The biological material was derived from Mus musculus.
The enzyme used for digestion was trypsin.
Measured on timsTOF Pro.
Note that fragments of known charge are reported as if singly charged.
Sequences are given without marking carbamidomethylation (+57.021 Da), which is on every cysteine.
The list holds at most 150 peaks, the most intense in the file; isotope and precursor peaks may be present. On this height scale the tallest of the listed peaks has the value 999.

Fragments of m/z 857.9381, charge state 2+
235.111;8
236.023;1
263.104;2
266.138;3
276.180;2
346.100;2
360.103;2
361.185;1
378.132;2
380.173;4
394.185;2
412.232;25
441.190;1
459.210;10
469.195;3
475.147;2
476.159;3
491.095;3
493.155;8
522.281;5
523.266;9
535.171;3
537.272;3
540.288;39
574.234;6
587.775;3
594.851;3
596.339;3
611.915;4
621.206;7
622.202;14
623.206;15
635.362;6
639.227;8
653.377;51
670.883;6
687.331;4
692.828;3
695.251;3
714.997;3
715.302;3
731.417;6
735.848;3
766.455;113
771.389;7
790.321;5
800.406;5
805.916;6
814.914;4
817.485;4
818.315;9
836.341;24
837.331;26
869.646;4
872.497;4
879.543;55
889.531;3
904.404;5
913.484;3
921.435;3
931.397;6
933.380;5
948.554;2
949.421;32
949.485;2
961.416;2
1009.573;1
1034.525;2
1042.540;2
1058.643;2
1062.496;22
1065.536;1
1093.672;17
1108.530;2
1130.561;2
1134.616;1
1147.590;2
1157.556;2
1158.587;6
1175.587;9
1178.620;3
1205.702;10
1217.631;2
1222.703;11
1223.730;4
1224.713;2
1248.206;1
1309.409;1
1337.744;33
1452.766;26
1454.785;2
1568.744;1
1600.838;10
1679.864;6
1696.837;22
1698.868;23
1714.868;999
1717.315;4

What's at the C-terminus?
Lysine (K).

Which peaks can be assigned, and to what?
y3 = 412.232 | y4 = 540.288 | y5 = 653.377 | y6 = 766.455 | y7 = 879.543 | y8 = 1093.672 | y9 = 1222.703 | y10 = 1337.744 | y11 = 1452.766 | b2 = 263.104 | b3 = 378.132 | b4 = 493.155 | b5 = 622.202 | b6 = 836.341 | b7 = 949.421 | b8 = 1062.496 | b9 = 1175.587 | b12 = 1568.744 | y4-H2O = 522.281 | y4-NH3 = 523.266 | y9-NH3 = 1205.702 | b4-H2O = 475.147 | b6-H2O = 818.315 | b7-H2O = 931.397 | b9-H2O = 1157.556 | a2 = 235.111 | a9 = 1147.590 | p = 1714.868 | int. DDE = 360.103 | int. QHQ = 394.185 | int. DEK[+86.0368] = 459.210 | int. DDEK[+86.0368] = 574.234

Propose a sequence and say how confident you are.
DFDDEK[+86.0368]ILIQHQK - highly likely, 90%

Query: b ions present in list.
b2, b3, b4, b5, b6, b7, b8, b9 and b12.

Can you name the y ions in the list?
y3, y4, y5, y6, y7, y8, y9, y10 and y11.